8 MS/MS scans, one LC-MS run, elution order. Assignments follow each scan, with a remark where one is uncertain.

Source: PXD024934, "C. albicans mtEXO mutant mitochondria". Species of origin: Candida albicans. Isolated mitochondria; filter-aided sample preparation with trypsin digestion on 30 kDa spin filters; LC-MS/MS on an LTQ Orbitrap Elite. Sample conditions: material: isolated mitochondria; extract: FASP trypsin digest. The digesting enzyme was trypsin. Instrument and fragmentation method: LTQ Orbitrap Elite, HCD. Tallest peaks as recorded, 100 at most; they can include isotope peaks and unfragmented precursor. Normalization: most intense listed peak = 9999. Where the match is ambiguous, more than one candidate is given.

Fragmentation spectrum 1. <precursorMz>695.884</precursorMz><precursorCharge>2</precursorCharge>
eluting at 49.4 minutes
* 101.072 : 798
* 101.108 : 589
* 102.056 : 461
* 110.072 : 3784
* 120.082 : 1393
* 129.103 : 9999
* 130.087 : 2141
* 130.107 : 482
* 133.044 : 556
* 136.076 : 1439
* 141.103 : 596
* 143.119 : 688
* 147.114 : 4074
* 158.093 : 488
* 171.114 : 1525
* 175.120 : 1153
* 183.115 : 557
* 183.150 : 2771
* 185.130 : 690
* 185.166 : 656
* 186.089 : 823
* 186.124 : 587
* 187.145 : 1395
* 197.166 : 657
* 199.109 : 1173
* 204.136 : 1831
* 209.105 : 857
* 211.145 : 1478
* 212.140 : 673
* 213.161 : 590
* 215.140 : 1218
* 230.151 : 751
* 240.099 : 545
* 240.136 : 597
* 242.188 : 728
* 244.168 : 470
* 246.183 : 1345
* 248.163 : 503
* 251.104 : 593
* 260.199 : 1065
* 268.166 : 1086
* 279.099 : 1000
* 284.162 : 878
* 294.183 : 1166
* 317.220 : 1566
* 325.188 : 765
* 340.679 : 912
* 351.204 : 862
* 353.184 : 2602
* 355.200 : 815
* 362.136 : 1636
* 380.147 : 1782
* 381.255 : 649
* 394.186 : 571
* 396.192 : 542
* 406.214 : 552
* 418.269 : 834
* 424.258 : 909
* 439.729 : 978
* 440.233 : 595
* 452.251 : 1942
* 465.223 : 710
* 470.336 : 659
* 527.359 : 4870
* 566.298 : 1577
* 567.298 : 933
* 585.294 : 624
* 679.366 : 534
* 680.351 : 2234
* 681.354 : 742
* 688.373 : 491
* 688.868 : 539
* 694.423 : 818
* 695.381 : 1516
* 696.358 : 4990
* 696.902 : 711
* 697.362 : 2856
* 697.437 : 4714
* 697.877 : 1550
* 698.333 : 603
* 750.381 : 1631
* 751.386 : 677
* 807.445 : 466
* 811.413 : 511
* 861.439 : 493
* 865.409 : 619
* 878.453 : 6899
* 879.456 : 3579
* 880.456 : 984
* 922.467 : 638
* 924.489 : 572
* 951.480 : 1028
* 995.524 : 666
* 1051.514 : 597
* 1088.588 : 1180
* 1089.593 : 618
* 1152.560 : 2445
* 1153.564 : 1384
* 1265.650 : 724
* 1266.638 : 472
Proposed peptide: LSTPIPTPSPSHR as its M+1 isotope (0.99)
Elemental formula: C61H100N18O19
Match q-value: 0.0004
Precursor neutral mass: 1389.753 Da (M+1 peak)
Order taken from the database: L1-T3, P4-I5, P6-T7, P8-H12
Assigned peaks: 175.120: y1, 680.351: y6, 340.679: y6++, 878.453: y8, 439.729: y8++, 1088.588: y10, 158.093: y1-NH3, 183.115: b2-H2O, 284.162: b3-H2O, 695.381: precursor++, 110.072: imm. H, 440.233: y8++ M+1, 681.354: y6 M+1, 879.456: y8 M+1, 880.456: y8 M+2, 1089.593: y10 M+1

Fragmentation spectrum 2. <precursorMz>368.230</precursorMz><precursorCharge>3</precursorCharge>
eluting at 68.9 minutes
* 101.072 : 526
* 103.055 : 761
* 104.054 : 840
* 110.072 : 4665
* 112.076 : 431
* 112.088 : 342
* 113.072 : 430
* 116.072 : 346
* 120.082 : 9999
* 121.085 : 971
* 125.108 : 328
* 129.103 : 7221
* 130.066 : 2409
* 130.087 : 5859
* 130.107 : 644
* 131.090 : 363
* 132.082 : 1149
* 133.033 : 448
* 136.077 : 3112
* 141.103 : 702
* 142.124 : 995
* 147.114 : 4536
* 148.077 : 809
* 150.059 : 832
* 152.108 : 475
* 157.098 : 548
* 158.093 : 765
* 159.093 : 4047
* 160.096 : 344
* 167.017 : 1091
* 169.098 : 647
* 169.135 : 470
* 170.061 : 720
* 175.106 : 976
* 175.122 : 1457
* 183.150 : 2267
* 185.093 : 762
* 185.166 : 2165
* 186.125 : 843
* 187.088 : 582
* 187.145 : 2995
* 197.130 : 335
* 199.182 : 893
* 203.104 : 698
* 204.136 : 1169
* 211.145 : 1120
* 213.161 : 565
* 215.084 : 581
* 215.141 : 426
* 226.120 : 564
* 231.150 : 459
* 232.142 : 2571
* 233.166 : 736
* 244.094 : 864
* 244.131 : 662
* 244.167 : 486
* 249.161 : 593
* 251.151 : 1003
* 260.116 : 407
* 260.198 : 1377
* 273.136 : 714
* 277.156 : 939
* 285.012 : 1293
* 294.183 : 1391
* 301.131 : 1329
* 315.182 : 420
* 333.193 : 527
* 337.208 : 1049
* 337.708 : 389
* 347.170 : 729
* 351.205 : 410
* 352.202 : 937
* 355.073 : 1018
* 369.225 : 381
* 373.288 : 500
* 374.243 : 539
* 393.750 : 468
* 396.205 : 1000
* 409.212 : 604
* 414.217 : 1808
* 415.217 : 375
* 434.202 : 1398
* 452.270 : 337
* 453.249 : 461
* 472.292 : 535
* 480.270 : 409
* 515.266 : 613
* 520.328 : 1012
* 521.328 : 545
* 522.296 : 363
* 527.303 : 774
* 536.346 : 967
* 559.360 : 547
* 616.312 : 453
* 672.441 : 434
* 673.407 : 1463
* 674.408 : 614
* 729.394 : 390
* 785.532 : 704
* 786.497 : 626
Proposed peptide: LTTLHYLLK as its M+1 isotope (0.99)
Elemental formula: C53H88N12O13
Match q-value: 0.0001
Precursor neutral mass: 1101.668 Da (M+1 peak)
Order taken from the database: L1-T2
Assigned peaks: 147.114: y1, 260.198: y2, 373.288: y3, 187.145: y3++, 536.346: y4, 673.407: y5, 337.208: y5++, 786.497: y6, 393.750: y6++, 215.141: b2, 729.394: b6, 129.103: y1-H2O, 130.087: y1-NH3, 197.130: b2-H2O, 352.202: int TLH, 414.217: int LHY, 453.249: int TTLH, 515.266: int TLHY, 527.303: int LHYL, 110.072: imm. H, 136.077: imm. Y, 130.107: y1-H2O M+1, 131.090: y1-NH3 M+1, 337.708: y5++ M+1, 415.217: int LHY M+1, 674.408: y5 M+1

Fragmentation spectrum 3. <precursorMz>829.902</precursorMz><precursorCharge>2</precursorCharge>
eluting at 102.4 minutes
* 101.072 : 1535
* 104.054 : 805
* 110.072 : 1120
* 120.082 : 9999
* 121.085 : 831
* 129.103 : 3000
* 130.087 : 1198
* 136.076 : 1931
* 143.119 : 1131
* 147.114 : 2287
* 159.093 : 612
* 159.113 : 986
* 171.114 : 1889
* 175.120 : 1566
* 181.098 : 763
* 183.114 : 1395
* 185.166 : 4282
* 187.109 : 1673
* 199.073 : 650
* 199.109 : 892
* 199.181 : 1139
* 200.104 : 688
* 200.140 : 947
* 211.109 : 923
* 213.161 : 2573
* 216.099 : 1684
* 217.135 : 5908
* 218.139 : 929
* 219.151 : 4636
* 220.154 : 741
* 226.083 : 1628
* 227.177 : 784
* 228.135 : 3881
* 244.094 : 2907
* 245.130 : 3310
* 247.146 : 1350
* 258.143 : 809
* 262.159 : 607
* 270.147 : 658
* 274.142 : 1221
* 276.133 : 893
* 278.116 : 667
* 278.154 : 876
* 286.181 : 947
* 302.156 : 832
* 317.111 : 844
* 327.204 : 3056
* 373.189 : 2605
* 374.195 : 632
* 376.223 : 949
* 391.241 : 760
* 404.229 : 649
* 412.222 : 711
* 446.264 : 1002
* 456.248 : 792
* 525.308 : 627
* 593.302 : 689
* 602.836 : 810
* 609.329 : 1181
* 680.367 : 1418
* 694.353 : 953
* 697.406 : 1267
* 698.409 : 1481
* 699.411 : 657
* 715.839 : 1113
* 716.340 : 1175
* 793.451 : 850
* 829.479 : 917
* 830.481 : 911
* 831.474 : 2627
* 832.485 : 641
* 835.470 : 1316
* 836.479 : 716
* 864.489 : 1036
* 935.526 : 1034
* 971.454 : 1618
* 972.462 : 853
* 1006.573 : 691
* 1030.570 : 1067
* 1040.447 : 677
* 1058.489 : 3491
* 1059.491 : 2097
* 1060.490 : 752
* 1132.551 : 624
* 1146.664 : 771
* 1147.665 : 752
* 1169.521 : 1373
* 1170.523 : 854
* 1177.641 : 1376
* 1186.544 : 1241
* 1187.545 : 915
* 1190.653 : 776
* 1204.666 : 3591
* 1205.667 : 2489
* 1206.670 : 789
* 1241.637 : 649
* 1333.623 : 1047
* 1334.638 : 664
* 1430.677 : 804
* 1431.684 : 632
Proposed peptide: LNPFQSGGYTSDLMK as its M+1 isotope (0.99)
Elemental formula: C73H112N18O24S
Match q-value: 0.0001
Precursor neutral mass: 1657.789 Da (M+1 peak)
Order taken from the database: L1-N2, G7-Y9, S11-D12
Assigned peaks: 147.114: y1, 278.154: y2, 391.241: y3, 593.302: y5, 694.353: y6, 971.454: y9, 1058.489: y10, 1186.544: y11, 1333.623: y12, 1430.677: y13, 715.839: y13++, 228.135: b2, 129.103: y1-H2O, 130.087: y1-NH3, 1169.521: y11-NH3, 211.109: b2-NH3, 200.140: a2, 278.116: int GGY, 373.189: int PFQ, 101.072: imm. Q, 104.054: imm. M, 120.082: imm. F, 136.076: imm. Y, 121.085: imm. F M+1, 374.195: int PFQ M+1, 716.340: y13++ M+1, 972.462: y9 M+1, 1059.491: y10 M+1, 1060.490: y10 M+2, 1170.523: y11-NH3 M+1, 1187.545: y11 M+1, 1431.684: y13 M+1

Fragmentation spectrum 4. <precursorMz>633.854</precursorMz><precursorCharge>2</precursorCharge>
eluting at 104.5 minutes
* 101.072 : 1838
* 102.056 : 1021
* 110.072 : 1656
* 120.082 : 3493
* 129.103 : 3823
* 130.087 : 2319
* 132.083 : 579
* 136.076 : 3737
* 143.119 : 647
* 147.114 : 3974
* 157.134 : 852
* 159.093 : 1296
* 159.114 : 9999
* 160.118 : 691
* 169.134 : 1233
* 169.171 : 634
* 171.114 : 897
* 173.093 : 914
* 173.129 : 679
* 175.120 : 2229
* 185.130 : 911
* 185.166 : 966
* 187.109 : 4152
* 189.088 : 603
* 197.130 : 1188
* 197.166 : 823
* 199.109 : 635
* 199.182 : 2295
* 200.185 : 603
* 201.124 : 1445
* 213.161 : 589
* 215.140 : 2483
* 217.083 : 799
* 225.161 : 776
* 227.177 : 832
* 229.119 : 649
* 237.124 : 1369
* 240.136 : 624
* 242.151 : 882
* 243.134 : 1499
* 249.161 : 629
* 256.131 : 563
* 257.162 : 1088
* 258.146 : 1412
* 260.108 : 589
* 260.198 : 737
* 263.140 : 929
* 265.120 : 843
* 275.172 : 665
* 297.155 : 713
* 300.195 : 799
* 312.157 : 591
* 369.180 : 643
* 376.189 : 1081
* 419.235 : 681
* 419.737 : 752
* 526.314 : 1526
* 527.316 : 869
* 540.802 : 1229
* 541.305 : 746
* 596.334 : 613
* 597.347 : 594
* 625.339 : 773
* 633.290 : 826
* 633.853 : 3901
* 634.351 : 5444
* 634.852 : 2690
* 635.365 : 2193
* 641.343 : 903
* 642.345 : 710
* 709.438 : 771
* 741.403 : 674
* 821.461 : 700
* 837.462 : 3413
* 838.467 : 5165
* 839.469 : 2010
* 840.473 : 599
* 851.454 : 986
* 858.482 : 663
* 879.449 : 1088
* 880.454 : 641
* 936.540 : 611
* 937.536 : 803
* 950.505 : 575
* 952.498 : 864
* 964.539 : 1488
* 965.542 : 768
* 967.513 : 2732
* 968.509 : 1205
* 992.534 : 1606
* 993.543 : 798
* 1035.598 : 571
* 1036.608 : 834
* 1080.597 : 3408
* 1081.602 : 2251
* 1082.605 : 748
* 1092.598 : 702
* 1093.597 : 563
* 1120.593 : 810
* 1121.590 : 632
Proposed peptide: SVLEEISVLQK, carrying a sodium ion in place of a proton (+21.982 Da) at an undetermined site (0.90)
Precursor neutral mass: 1265.693 Da
Assigned peaks: 147.114: y1, 275.172: y2, 838.467: y7, 419.737: y7++, 967.513: y8, 1080.597: y9, 540.802: y9++, 187.109: b2, 300.195: b3, 879.449: b8, 992.534: b9, 1120.593: b10, 129.103: y1-H2O, 130.087: y1-NH3, 257.162: y2-H2O, 258.146: y2-NH3, 159.114: a2, 851.454: a8, 964.539: a9, 1092.598: a10, 625.339: precursor-NH3++, 633.853: precursor++, 101.072: imm. Q, 102.056: imm. E, 160.118: a2 M+1, 541.305: y9++ M+1, 634.351: precursor++ M+1, 634.852: precursor++ M+2, 839.469: y7 M+1, 840.473: y7 M+2, 880.454: b8 M+1, 965.542: a9 M+1, 968.509: y8 M+1, 993.543: b9 M+1, 1081.602: y9 M+1, 1082.605: y9 M+2, 1093.597: a10 M+1, 1121.590: b10 M+1

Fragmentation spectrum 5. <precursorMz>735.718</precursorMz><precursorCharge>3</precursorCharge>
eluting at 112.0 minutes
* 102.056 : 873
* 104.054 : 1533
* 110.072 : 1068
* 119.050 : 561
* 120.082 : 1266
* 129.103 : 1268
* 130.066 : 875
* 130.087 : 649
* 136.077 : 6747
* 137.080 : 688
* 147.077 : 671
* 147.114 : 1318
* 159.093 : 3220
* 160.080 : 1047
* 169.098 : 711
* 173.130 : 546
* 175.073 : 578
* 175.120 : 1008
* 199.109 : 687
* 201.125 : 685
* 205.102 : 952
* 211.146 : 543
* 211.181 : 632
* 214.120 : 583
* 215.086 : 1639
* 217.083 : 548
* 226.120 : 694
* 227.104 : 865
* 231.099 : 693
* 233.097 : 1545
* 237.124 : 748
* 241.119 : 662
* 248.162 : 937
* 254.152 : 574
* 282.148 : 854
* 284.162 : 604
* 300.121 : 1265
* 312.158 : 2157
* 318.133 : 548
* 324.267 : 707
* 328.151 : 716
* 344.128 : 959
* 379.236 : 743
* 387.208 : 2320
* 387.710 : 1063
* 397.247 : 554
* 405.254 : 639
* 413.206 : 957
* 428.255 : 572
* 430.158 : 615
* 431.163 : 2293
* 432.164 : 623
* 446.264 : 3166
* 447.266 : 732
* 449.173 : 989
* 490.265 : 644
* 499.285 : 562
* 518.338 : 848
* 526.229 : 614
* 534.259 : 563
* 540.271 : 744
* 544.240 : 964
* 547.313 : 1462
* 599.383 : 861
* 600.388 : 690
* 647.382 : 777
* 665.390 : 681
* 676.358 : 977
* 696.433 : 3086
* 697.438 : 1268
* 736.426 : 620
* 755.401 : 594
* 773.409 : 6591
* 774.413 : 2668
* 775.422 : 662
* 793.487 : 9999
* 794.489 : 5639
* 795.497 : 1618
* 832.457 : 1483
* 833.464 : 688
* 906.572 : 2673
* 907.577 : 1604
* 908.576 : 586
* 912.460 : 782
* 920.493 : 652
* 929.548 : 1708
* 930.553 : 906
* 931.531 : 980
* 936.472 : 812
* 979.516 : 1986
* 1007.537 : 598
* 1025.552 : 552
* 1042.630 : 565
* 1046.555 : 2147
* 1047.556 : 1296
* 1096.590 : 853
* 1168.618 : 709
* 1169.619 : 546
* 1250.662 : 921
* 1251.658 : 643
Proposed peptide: SSWTLLHSIAATYPETPTTK as its M+1 isotope (0.99)
Elemental formula: C100H154N24O32
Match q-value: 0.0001
Precursor neutral mass: 2204.132 Da (M+1 peak)
Order taken from the database: W3-S8, A11-T12, P17-T18
Assigned peaks: 147.114: y1, 248.162: y2, 446.264: y4, 547.313: y5, 676.358: y6, 773.409: y7, 387.208: y7++, 936.472: y8, 175.073: b2, 912.460: b8, 1025.552: b9, 1096.590: b10, 129.103: y1-H2O, 130.087: y1-NH3, 428.255: y4-H2O, 755.401: y7-H2O, 1007.537: b9-H2O, 1250.662: b12-H2O, 147.077: a2, 328.151: int PET, 102.056: imm. E, 110.072: imm. H, 136.077: imm. Y, 159.093: imm. W, 137.080: imm. Y M+1, 387.710: y7++ M+1, 447.266: y4 M+1, 774.413: y7 M+1, 775.422: y7 M+2, 1251.658: b12-H2O M+1

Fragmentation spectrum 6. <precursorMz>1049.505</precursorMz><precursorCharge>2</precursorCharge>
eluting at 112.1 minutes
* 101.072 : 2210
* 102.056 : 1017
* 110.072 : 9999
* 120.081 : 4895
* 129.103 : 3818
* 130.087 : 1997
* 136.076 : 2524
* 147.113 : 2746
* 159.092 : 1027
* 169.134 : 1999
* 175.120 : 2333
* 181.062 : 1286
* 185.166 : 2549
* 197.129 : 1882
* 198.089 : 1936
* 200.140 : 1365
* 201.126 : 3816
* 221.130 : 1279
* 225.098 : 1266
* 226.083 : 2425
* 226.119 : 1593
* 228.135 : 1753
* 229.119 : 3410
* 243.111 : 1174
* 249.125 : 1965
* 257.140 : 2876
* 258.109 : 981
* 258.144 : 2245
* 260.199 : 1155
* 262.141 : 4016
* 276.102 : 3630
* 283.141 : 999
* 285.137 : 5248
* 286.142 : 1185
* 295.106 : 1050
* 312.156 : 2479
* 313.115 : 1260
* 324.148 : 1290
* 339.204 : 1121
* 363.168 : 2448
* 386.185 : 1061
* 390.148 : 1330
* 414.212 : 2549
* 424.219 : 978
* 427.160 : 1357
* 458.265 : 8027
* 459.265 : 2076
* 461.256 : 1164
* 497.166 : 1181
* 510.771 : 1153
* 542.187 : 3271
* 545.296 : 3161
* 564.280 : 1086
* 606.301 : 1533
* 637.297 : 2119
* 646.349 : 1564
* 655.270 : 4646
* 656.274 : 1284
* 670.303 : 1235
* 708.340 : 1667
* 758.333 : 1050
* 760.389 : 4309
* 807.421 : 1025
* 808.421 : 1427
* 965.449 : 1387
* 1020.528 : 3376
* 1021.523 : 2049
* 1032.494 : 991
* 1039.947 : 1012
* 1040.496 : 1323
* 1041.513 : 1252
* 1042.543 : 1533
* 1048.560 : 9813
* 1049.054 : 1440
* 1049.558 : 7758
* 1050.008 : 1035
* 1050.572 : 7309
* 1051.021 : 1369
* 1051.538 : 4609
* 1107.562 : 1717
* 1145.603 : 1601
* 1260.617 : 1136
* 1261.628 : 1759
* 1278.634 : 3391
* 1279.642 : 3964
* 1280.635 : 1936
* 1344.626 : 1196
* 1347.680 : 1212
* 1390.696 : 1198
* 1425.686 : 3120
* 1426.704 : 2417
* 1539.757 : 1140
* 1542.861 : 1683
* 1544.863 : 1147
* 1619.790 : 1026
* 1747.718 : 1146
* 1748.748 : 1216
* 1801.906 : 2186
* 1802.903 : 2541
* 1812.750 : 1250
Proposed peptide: QNSDNLFGNSFINTSPVDK as its M+1 isotope (0.99)
Elemental formula: C90H137N25O33
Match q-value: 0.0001
Precursor neutral mass: 2096.995 Da (M+1 peak)
Order taken from the database: Q1-N2, S3-L6, G8-N9, F11-I12, P16-V17
Assigned peaks: 147.113: y1, 262.141: y2, 458.265: y4, 545.296: y5, 646.349: y6, 760.389: y7, 1020.528: y9, 510.771: y9++, 1107.562: y10, 1278.634: y12, 1425.686: y13, 243.111: b2, 129.103: y1-H2O, 130.087: y1-NH3, 1260.617: y12-H2O, 1261.628: y12-NH3, 225.098: b2-H2O, 226.083: b2-NH3, 313.115: b3-NH3, 427.160: b4-H2O, 542.187: b5-NH3, 655.270: b6-NH3, 101.072: a1, 1040.496: precursor-NH3++, 286.142: int TSP, 312.156: int PVD, 120.081: imm. F, 459.265: y4 M+1, 656.274: b6-NH3 M+1, 1021.523: y9 M+1, 1279.642: y12 M+1, 1280.635: y12 M+2

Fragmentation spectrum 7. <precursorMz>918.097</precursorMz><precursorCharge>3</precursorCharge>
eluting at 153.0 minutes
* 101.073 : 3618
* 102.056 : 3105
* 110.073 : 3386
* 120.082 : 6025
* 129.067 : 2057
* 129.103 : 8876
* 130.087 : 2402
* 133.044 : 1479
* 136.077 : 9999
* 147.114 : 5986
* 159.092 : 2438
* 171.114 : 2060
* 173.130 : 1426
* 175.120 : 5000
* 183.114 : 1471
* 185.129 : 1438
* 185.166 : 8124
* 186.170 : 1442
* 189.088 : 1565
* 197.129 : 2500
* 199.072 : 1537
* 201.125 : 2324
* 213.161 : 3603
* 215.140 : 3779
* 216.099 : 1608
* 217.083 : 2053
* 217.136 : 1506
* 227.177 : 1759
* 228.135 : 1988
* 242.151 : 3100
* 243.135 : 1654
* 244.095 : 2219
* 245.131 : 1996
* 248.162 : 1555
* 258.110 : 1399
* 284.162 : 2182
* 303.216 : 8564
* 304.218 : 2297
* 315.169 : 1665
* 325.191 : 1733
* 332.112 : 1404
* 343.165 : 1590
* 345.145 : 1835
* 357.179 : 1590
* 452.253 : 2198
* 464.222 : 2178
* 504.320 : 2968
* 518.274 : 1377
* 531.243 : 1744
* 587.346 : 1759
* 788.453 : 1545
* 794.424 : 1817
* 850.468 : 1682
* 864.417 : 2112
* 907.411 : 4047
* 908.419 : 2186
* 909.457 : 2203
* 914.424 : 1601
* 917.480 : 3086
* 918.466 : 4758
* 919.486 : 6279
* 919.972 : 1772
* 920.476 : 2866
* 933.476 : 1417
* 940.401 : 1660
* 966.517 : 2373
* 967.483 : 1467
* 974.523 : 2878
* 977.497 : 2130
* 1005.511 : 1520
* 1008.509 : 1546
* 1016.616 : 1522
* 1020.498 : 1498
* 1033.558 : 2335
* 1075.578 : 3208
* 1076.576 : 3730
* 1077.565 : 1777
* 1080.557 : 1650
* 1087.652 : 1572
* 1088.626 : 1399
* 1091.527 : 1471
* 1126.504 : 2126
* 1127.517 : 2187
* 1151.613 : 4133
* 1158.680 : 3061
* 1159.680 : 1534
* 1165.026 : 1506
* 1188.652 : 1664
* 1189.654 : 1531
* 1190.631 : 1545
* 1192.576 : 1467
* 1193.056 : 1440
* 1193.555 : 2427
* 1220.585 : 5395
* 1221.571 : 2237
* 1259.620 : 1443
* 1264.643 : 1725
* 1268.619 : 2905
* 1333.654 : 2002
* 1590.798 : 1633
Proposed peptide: RAANFTMDLAELYESVNDYENASK as its M+1 isotope (0.85); anything else (0.15)
Elemental formula: C118H179N31O43S
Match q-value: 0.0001
Precursor neutral mass: 2751.269 Da (M+1 peak)
Order taken from the database: R1-D8, Y13-E14, S15-V16, N17-S23
Assigned peaks: 147.114: y1, 940.401: y8, 1126.504: y10, 907.411: b8, 1020.498: b9, 1091.527: b10, 1220.585: b11, 1333.654: b12, 129.103: y1-H2O, 130.087: y1-NH3, 531.243: y5-NH3, 914.424: y16-NH3++, 1192.576: a11, 102.056: imm. E, 120.082: imm. F, 136.077: imm. Y, 908.419: b8 M+1, 1127.517: y10 M+1

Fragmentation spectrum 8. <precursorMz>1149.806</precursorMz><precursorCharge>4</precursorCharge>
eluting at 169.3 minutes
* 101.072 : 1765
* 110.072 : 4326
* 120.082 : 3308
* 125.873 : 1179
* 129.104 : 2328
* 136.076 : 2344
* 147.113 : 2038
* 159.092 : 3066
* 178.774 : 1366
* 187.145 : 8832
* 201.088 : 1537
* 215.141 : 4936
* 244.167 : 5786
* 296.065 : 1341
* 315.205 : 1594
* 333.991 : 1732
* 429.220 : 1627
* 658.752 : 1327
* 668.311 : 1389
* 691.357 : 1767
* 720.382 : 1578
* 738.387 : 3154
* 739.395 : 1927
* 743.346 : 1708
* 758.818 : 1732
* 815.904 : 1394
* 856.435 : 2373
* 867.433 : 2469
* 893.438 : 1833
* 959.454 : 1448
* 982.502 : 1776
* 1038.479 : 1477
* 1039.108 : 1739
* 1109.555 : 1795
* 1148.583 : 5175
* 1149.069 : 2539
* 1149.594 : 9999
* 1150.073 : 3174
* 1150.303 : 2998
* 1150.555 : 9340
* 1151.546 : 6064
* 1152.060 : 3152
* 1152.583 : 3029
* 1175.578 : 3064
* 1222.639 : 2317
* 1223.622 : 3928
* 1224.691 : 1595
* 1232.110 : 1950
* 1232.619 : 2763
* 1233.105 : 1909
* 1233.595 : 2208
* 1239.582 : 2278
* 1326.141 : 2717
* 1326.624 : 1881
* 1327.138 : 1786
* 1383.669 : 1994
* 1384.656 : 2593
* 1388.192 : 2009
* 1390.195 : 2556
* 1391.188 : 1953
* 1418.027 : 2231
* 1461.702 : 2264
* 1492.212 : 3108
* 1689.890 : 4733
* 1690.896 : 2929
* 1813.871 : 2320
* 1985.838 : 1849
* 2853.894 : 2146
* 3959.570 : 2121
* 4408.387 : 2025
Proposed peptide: TIMTVGSGHSPSDLTMTTEWLC(cam)NLDKFN(deam)HVLLEEPYYAPK (0.70); TIMTVGSGHSPSDLTMTTEWLC(cam)NLDKFNHVLLEEPYYAPK as its M+1 isotope (0.10); TIMTVGSGHSPSDLTMTTEWLC(cam)N(deam)LDKFNHVLLEEPYYAPK (0.05)
Precursor neutral mass: 4595.195 Da
Assigned peaks for the leading candidate: 147.113: y1, 244.167: y2, 315.205: y3, 738.387: y6, 867.433: y7, 1109.555: y9, 1222.639: y10, 982.502: y16++, 1390.195: y22++, 215.141: b2, 1383.669: b14, 959.454: b26+++, 129.104: y1-H2O, 1223.622: y20-H2O++, 429.220: b4-H2O, 187.145: a2, 110.072: imm. H, 120.082: imm. F, 136.076: imm. Y, 159.092: imm. W, 739.395: y6 M+1